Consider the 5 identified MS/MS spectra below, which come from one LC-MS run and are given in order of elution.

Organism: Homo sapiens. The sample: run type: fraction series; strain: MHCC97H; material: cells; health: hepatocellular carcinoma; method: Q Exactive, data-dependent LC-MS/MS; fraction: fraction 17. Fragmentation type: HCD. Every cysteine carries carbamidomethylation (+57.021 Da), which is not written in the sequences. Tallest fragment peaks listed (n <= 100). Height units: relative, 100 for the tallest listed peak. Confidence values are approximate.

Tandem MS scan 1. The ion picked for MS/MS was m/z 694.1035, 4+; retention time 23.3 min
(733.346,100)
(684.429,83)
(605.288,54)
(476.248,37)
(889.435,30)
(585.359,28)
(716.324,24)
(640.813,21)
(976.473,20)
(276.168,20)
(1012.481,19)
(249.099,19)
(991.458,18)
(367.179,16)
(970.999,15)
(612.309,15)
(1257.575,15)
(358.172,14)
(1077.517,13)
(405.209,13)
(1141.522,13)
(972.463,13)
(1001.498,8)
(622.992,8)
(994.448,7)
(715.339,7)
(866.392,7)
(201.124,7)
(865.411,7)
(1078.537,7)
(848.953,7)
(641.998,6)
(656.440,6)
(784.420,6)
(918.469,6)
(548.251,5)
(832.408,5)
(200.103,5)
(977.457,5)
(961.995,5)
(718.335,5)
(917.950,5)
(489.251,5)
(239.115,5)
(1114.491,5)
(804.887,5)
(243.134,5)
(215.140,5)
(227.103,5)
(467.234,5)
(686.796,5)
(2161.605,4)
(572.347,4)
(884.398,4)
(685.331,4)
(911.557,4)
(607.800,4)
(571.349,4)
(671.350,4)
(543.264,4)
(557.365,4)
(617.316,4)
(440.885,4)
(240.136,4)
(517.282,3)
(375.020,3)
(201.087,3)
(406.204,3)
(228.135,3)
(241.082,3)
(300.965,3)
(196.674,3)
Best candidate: KTEIIVPEAEKEEAQTSGVQEAETR isolated at M+1
Confidence in the match: 0.90
Competing matches: none
Species: Homo sapiens; Residues whose order the peaks leave open: K1-I5, P7-A14, T24-R25
Peaks accounted for: 276.17 (y2); 405.21 (y3); 476.25 (y4); 605.29 (y5); 733.35 (y6); 367.18 (y6++); 832.41 (y7); 889.44 (y8); 976.47 (y9); 1077.52 (y10); 585.36 (b5); 684.43 (b6); 784.42 (b14++); 971.00 (b18++); 715.34 (y6-H2O); 716.32 (y6-NH3); 358.17 (y6-H2O++); 962.00 (b18-H2O++); 557.37 (a5); 200.10 (internal AQ); 201.09 (internal EA); 215.14 (internal EI-CO); 227.10 (internal PE); 228.14 (internal VQ); 243.13 (internal EI)

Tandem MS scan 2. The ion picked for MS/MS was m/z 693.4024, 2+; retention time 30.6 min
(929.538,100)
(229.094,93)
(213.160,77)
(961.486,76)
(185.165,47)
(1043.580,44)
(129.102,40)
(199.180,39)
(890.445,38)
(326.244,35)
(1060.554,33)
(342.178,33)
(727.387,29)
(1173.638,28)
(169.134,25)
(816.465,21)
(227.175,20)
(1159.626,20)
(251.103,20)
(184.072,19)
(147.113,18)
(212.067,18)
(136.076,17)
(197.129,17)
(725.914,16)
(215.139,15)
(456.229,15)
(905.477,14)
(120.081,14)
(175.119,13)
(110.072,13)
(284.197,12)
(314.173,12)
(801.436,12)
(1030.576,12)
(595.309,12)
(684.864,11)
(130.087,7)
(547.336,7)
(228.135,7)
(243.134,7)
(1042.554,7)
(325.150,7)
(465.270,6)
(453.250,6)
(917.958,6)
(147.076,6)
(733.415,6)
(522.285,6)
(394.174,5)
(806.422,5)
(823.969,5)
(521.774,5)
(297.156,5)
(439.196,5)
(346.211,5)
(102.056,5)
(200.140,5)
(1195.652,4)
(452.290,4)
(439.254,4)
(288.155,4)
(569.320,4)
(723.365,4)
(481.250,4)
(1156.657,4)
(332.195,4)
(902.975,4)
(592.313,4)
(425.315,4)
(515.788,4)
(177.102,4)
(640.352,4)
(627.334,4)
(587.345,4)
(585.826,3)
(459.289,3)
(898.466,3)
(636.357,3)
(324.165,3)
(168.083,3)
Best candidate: IVLVAYSALGSHR
Confidence in the match: 0.90
Competing matches: none
Residues whose order the peaks leave open: I1-V2, G10-H12
Peaks accounted for: 175.12 (y1); 456.23 (y4); 569.32 (y5); 640.35 (y6); 727.39 (y7); 890.45 (y8); 961.49 (y9); 481.25 (y9++); 1060.55 (y10); 1173.64 (y11); 213.16 (b2); 326.24 (b3); 425.32 (b4); 1042.55 (y10-H2O); 521.77 (y10-H2O++); 185.17 (a2); 284.20 (internal LVA); 110.07 (immonium H); 136.08 (immonium Y)

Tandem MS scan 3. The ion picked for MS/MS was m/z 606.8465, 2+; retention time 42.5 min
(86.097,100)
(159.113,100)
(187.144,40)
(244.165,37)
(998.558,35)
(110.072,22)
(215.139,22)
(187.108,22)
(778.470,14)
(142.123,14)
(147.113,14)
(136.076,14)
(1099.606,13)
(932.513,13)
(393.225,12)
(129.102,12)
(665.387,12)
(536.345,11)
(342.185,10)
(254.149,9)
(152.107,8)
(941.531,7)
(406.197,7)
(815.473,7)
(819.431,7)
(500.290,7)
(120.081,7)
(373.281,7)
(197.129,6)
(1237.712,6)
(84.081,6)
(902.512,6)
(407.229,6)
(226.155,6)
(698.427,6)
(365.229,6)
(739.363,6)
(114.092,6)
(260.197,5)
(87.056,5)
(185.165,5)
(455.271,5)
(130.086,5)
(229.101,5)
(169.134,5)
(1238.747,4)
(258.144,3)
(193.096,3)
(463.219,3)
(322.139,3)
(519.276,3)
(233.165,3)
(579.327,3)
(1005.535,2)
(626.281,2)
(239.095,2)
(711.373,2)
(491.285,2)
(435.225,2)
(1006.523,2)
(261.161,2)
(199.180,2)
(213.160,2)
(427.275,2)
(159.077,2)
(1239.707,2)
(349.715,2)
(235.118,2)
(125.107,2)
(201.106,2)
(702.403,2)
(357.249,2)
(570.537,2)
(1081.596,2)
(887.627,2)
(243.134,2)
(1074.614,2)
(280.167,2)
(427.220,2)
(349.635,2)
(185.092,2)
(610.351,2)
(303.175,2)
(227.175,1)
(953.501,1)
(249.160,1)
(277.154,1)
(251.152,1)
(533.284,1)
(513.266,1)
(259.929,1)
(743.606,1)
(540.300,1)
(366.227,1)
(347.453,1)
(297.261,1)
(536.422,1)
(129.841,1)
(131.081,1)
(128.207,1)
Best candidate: LTGYLEYLIK
Confidence in the match: 0.99
Competing matches: none
Species: Homo sapiens; Residues whose order the peaks leave open: none
Peaks accounted for: 147.11 (y1); 260.20 (y2); 373.28 (y3); 536.35 (y4); 665.39 (y5); 778.47 (y6); 941.53 (y7); 998.56 (y8); 1099.61 (y9); 215.14 (b2); 435.23 (b4); 953.50 (b8); 129.10 (y1-H2O); 130.09 (y1-NH3); 1081.60 (y9-H2O); 197.13 (b2-H2O); 254.15 (b3-H2O); 187.14 (a2); 244.17 (a3); 407.23 (a4); 131.08 (internal TG-CO); 159.08 (internal TG); 199.18 (internal LI-CO); 227.18 (internal LI); 243.13 (internal LE); 249.16 (internal YL-CO); 277.15 (internal YL); 322.14 (internal TGY); 406.20 (internal YLE); 463.22 (internal GYLE); 84.08 (immonium K-NH3); 86.10 (immonium L/I); 136.08 (immonium Y)

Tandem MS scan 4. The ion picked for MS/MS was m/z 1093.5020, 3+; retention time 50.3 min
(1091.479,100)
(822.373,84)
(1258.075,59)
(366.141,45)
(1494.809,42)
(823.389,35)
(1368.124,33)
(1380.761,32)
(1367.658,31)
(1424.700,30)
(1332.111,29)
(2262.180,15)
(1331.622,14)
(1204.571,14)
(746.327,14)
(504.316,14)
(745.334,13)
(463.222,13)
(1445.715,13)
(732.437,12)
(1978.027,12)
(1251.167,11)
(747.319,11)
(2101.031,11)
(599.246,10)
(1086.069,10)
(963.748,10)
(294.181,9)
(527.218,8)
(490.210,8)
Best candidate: SNTGGQAFPQCVFDHWQILPGDPFDNSSR isolated at M+1
Confidence in the match: 0.90
Competing matches: none
Species: Homo sapiens; Residues whose order the peaks leave open: S1-A7, P9-W16, Q17-I18, P20-D22, P23-D25, N26-R29
Peaks accounted for: 463.22 (y4); 822.37 (y7); 1091.48 (y10); 1204.57 (y11); 1445.72 (y13); 1258.08 (y21++); 1331.62 (y22++); 527.22 (b6-H2O); 599.25 (b7-NH3); 745.33 (b8-H2O); 747.32 (internal PQCVFD)

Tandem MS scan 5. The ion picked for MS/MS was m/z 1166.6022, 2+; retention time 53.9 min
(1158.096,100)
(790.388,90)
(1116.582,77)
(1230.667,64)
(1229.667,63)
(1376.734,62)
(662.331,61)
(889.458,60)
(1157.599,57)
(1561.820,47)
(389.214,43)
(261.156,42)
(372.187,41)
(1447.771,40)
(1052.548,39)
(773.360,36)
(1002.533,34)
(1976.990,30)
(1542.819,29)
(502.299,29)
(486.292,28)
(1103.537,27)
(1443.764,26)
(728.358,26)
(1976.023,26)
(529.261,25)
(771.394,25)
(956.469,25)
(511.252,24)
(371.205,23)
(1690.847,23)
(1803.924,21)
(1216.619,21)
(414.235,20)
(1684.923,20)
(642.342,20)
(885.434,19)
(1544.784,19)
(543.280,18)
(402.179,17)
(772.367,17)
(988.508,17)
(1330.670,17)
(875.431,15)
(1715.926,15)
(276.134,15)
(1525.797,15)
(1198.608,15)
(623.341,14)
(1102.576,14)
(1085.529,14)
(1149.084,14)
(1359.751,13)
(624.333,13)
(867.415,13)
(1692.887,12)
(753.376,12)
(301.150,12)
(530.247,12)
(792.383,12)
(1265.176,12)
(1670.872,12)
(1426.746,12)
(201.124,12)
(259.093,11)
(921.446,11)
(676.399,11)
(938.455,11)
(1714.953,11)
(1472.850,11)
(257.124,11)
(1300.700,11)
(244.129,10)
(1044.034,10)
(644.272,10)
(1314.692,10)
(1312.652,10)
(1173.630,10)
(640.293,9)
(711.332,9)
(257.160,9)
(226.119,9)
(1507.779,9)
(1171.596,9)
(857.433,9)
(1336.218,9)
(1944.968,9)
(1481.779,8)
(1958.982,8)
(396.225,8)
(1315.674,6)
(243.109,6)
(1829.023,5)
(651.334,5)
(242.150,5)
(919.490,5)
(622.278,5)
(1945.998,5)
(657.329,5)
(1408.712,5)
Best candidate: EVKGDLENAFLNLVQCIQNK
Confidence in the match: 0.99
Competing matches: none
Species: Homo sapiens; Residues whose order the peaks leave open: E1-V2, N19-K20
Peaks accounted for: 261.16 (y2); 389.21 (y3); 502.30 (y4); 662.33 (y5); 790.39 (y6); 889.46 (y7); 1002.53 (y8); 1116.58 (y9); 1229.67 (y10); 1376.73 (y11); 1447.77 (y12); 1561.82 (y13); 1690.85 (y14); 1803.92 (y15); 988.51 (y17++); 1052.55 (y18++); 414.24 (b4); 529.26 (b5); 642.34 (b6); 771.39 (b7); 885.43 (b8); 956.47 (b9); 1103.54 (b10); 1216.62 (b11); 1330.67 (b12); 1443.76 (b13); 1542.82 (b14); 1670.87 (b15); 244.13 (y2-NH3); 371.21 (y3-H2O); 372.19 (y3-NH3); 773.36 (y6-NH3); 1544.78 (y13-NH3); 1958.98 (y17-NH3); 1044.03 (y18-NH3++); 396.23 (b4-H2O); 511.25 (b5-H2O); 624.33 (b6-H2O); 753.38 (b7-H2O); 867.42 (b8-H2O); 938.46 (b9-H2O); 1085.53 (b10-H2O); 1198.61 (b11-H2O); 1312.65 (b12-H2O); 657.33 (b12-NH3++); 1525.80 (b14-NH3); 201.12 (a2); 857.43 (a8); 1157.60 (precursor-H2O++); 1158.10 (precursor-NH3++); 242.15 (internal IQ); 243.11 (internal QN); 301.15 (internal KGD); 402.18 (internal QCI); 1230.67 (y10 isotope)